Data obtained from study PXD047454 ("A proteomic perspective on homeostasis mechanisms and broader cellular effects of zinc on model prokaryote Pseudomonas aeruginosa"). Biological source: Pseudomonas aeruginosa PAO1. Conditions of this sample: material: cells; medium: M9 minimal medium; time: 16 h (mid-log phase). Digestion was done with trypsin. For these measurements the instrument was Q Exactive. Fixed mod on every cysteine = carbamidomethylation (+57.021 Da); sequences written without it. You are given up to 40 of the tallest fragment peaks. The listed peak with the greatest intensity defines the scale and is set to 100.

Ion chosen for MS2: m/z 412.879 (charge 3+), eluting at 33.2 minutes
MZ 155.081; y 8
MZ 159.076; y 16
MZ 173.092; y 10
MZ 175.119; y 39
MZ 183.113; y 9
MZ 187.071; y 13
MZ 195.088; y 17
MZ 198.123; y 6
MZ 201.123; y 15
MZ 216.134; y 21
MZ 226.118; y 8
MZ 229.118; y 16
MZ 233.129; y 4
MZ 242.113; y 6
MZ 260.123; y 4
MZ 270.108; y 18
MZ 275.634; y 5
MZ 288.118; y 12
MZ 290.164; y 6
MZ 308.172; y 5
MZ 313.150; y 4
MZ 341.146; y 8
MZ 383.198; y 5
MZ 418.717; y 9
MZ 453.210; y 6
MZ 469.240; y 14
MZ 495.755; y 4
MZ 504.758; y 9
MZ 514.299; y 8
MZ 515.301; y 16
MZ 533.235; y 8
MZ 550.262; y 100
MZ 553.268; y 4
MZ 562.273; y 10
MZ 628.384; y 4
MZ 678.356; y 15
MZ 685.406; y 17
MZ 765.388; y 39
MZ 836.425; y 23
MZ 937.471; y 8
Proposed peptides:
  IDATASKPYDR, 99%
Formula: C53H85N15O19
Calculated mass: 1235.6146 Da
Matched intensity: 80%
Bonds covered: 9 of 10
Taxon: Pseudomonas aeruginosa
Neutral mass: 1235.615 Da
Stretches of unproven order: Y9-D10
Ion assignments:
550.262 → y4+
175.119 → y1+
765.388 → y6+
836.425 → y7+
216.134 → int(SK)
270.108 → int(DAT-H2O)
159.076 → int(AS)
229.118 → b2+
201.123 → a2+
678.356 → y5+
469.240 → y8++
187.071 → int(DA)
288.118 → int(DAT)
562.273 → y10++
173.092 → int(AT)
504.758 → y9++
418.717 → y7++
937.471 → y8+
155.081 → int(AT-H2O)
533.235 → y4-NH3+
453.210 → y3+
242.113 → int(TAS-H2O)
198.123 → int(SK-H2O)
383.198 → y6++
275.634 → y4++
553.268 → y10-H2O++
260.123 → int(TAS)
495.755 → y9-H2O++